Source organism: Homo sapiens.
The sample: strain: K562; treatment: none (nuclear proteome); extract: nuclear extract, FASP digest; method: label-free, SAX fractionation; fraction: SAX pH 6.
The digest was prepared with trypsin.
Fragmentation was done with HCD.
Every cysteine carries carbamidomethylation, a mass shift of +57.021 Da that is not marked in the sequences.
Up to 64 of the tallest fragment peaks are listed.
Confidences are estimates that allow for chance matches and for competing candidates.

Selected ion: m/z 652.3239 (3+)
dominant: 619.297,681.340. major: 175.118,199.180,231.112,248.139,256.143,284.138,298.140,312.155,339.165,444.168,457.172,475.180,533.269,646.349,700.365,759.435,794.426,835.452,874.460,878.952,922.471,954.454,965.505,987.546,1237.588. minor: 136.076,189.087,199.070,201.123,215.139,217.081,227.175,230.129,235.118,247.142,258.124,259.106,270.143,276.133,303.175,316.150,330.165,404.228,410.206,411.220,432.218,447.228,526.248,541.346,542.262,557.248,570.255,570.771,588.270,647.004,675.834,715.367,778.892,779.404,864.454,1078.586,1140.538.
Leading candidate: QFN(deam)TLIPWCLPHTGNR
Match probability: 0.99
PTMs: deamidation on N3
Formula: C88H131N25O24S
Monoisotopic mass: 1953.9520 Da
Error: -1.1 ppm
Share of listed intensity explained: 44%
From protein: DNA (cytosine-5)-methyltransferase 1 (DNMT1, P26358)
Residues: 1491-1506
Species: Homo sapiens
Order not fixed by the main ion series: Q1-F2, N3-L5, P11-H12, T13-N15
Labelled peaks:
mz,ion
175.118,y1
447.228,y4
681.340,y6
794.426,y7
954.454,y8
1140.538,y9
570.771,y9(2+)
1237.588,y10
619.297,y10(2+)
675.834,y11(2+)
276.133,b2
284.138,y5-17(2+)
258.124,b2-18
259.106,b2-17
475.180,b4-17
588.270,b5-17
700.365,b6-18
248.139,a2
312.155,internal N(deam)TL-18
330.165,internal N(deam)TL
444.168,internal PWC
557.248,internal IPWC